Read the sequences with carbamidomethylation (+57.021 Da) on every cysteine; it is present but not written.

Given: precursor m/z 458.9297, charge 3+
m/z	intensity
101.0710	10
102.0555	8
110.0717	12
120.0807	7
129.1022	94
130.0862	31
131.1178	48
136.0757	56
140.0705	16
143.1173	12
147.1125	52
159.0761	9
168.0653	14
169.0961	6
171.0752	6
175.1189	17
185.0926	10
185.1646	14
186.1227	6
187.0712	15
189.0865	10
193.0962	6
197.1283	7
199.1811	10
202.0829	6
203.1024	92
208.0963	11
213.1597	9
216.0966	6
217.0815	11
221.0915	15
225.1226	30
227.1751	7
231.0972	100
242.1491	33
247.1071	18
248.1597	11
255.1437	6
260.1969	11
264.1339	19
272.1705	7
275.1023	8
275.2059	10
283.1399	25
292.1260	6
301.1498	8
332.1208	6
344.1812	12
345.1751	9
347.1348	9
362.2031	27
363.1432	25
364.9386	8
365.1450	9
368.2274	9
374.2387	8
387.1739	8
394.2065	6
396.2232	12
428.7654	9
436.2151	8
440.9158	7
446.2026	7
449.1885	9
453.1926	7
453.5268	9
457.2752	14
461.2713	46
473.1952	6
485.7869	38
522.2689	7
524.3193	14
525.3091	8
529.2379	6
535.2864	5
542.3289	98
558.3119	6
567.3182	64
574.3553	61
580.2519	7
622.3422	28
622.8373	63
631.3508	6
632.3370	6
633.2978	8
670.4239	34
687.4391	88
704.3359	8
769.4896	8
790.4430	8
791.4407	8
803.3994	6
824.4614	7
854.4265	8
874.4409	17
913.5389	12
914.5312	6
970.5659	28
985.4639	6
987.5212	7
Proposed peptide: IQYGGSVKPANIK
Posterior probability: 0.99
Modified residues: none
Share of listed intensity explained: 42%
Neutral mass: 1373.767 Da
What each peak is:
imm. Q 101.0710
y1-18 129.1022
y1-17 130.0862
imm. Y 136.0757
y1 147.1125
int(GGS) 202.0829
b2-17 225.1226
b2 242.1491
y2 260.1969
int(PAN) 283.1399
int(GGSV) 301.1498
int(YGGS) 365.1450
y3 374.2387
int(PANI) 396.2232
y8^2 428.7654
y9^2 457.2752
y10^2 485.7869
y5 542.3289
y11-18^2 558.3119
y11^2 567.3182
y12-18^2 622.3422
y12-17^2 622.8373
y12^2 631.3508
y6 670.4239
y7 769.4896
y9 913.5389
y10 970.5659

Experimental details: Biological source: Bacillus atrophaeus ATCC 9372. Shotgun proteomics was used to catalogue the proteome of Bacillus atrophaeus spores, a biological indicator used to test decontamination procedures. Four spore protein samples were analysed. Experimental condition: strain: ATCC 9372; material: spores; extract: SDS-PAGE single band, trypsin digest. The protease used was trypsin. The instrument was Q Exactive HF.